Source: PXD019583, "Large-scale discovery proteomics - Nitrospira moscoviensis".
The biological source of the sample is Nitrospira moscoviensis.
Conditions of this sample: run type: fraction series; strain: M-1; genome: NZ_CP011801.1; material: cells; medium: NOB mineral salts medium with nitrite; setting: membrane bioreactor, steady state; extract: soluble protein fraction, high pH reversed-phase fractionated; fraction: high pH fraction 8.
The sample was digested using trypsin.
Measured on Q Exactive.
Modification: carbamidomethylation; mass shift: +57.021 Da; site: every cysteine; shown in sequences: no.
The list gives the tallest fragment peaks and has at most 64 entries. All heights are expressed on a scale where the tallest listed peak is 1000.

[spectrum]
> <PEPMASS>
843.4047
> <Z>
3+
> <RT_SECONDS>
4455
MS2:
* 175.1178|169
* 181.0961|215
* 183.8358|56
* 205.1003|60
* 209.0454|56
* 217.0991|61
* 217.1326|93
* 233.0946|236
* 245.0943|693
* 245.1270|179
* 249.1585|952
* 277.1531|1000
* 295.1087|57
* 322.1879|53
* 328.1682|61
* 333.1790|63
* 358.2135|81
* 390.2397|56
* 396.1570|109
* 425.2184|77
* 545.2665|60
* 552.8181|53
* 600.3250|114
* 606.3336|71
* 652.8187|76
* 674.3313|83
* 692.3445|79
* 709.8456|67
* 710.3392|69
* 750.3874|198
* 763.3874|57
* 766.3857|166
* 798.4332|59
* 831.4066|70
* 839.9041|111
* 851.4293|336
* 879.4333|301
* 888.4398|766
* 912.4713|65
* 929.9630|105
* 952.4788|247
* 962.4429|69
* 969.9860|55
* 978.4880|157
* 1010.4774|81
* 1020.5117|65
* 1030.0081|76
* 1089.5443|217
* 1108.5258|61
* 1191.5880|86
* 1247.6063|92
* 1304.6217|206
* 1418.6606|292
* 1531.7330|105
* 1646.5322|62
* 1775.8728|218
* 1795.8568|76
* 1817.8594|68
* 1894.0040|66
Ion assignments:
y1 +R: 175.1178
y2 +F: 322.1879
y5 +GLN: 606.3336
y7 +GS: 750.3874
y8 +T: 851.4293
y9 +T: 952.4788
y10 +H: 1089.5443
y10++: 545.2665
y12 +GT: 1247.6063
y13 +G: 1304.6217
y13++: 652.8187
y14 +N: 1418.6606
y14++: 709.8456
y15 +L: 1531.7330
y15++: 766.3857
y16++ +F: 839.9041
y17 +P: 1775.8728
y17++: 888.4398
y19++ +PM[Oxidation]: 1010.4774
b2 +LY: 277.1531
y16-NH3++: 831.4066
y17-H2O++: 879.4333
y19-CH4SO++: 978.4880
b17-H2O: 1817.8594
a2: 249.1585
internal MT-CO: 205.1003
internal PM[Oxidation]-CO: 217.0991
internal PF-CO: 217.1326
internal MT: 233.0946
internal PM[Oxidation]: 245.0943
internal PF: 245.1270
internal YM: 295.1087
internal PFL: 358.2135
internal YMT: 396.1570
Top hit: LYMTPM[Oxidation]PFLNGGTHTTGSGLNFR [good, 90%]; or LYM[Oxidation]TPMPFLNGGTHTTGSGLNFR [speculative, 10%]
Positional isomers that this scan does not fully resolve.
Mods: oxidation on M6 | Mass error: -2.6 ppm | Bonds covered: 15 of 22 | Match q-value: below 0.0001 | Neutral mass: 2527.192 Da | Residues the ladder does not order: L1-Y2, M3-T4, P5-M6, G12-T13, G17-S18, G19-N21